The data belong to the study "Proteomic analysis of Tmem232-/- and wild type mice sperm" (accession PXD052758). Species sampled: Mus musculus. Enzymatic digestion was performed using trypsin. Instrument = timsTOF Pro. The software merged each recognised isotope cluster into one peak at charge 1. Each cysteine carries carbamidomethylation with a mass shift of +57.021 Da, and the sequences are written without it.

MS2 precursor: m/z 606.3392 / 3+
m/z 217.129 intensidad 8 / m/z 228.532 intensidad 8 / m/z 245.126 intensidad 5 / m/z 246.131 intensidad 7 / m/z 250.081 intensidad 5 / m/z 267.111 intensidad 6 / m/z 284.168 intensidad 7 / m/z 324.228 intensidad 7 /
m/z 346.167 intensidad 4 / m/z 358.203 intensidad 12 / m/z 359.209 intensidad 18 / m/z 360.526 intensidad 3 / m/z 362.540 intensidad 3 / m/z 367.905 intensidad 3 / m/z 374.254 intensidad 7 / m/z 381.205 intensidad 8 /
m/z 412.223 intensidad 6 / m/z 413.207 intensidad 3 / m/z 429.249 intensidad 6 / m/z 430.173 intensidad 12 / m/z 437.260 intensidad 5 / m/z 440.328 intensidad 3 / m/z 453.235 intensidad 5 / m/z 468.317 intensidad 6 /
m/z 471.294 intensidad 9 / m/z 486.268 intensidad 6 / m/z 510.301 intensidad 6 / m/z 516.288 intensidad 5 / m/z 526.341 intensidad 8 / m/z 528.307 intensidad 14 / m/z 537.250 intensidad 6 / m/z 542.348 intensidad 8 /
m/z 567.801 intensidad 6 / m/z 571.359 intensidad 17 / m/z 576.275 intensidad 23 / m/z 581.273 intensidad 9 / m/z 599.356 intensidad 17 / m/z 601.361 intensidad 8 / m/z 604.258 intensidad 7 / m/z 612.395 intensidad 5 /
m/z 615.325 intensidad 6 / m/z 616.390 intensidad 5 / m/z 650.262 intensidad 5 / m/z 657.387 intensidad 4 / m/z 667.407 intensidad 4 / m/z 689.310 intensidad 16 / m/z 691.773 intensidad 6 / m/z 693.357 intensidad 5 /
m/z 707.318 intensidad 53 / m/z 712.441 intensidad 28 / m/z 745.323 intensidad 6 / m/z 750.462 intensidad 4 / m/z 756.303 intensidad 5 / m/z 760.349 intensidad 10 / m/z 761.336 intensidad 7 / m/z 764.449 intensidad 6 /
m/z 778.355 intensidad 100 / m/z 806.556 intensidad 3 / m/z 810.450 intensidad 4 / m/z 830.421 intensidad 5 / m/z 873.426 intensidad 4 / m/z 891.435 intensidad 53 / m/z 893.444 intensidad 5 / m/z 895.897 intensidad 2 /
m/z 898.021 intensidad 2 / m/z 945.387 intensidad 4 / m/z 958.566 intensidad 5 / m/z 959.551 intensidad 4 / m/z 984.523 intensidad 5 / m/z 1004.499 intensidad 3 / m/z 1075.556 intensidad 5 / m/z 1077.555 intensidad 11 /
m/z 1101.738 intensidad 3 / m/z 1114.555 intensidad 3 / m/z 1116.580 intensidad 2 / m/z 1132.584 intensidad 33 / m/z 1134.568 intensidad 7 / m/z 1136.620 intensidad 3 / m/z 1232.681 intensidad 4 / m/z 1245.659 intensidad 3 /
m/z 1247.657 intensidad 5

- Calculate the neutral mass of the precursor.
  The neutral mass is 1815.996 Da, from (m/z − 1.00728) × 3.

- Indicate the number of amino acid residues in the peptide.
  It has 16 residues.

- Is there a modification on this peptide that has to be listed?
  None.

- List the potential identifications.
  LTPFILGALIAMYEHK
P(correct): 0.99
Next best: nothing close

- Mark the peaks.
  245.126 int(PF) | 284.168 y2 | 413.207 y3 | 429.249 int(LIAM) | 430.173 int(YEH) | 471.294 int(PFIL) | 576.275 y4 | 599.356 int(PFILGA) | 667.407 b6-H2O | 689.310 y5-H2O | 707.318 y5 | 760.349 y6-H2O | 761.336 y6-NH3 | 778.355 y6 | 873.426 y7-H2O | 891.435 y7 | 1075.556 y9 | 1114.555 y10-H2O | 1132.584 y10 | 1245.659 y11

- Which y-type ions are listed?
  y2, y3, y4, y5, y6, y7, y9, y10 and y11.